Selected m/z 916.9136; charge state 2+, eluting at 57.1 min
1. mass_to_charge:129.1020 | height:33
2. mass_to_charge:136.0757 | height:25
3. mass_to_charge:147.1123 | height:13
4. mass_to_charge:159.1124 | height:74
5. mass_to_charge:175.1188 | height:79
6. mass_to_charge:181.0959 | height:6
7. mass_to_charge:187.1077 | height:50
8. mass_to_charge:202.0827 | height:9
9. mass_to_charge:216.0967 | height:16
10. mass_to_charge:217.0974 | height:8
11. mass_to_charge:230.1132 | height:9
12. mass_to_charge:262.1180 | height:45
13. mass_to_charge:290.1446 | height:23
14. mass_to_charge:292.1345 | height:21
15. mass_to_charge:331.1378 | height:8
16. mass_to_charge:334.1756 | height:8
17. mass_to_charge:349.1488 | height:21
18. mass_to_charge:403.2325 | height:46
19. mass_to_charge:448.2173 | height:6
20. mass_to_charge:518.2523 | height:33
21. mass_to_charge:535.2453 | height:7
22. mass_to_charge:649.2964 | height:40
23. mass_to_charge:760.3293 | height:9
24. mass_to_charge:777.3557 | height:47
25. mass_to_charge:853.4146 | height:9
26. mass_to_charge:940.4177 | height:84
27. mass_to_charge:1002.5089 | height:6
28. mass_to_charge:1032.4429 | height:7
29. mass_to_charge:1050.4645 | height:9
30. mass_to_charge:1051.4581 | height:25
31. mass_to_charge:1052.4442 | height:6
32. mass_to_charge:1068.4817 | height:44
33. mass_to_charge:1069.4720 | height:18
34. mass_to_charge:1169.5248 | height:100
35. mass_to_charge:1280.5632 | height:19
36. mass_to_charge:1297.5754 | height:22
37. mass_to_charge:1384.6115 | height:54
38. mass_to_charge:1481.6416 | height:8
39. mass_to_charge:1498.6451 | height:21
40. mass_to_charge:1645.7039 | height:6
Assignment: SVFDSQTQYQMDIDR
ID confidence: 99%
Mods: none | Monoisotopic mass: 1831.8047 Da | Precursor error: +4.3 ppm | Cleavages seen: 13 of 14 | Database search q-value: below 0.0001 | Protein's organism: Dreissena polymorpha | Residues whose order the peaks leave open: S1-V2
Fragment matches: y9 at 1169.5248 | y7 at 940.4177 | y1 at 175.1188 | a2 at 159.1124 | y11 at 1384.6115 | b2 at 187.1077 | y6 at 777.3557 | y3 at 403.2325 | y8 at 1068.4817 | y5 at 649.2964 | y4 at 518.2523 | imm(Y) at 136.0757 | y8-NH3 at 1051.4581 | y2 at 290.1446 | y10 at 1297.5754 | y10-NH3 at 1280.5632 | int(SQ) at 216.0967 | int(QT) at 230.1132 | y6-NH3 at 760.3293 | y8-H2O at 1050.4645 | b3 at 334.1756 | y12-H2O at 1481.6416

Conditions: The sample analysed here came from Dreissena polymorpha. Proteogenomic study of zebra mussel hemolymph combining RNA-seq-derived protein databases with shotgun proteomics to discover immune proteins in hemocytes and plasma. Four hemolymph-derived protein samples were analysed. Proteins were proteolysed with trypsin. MS used: Q Exactive.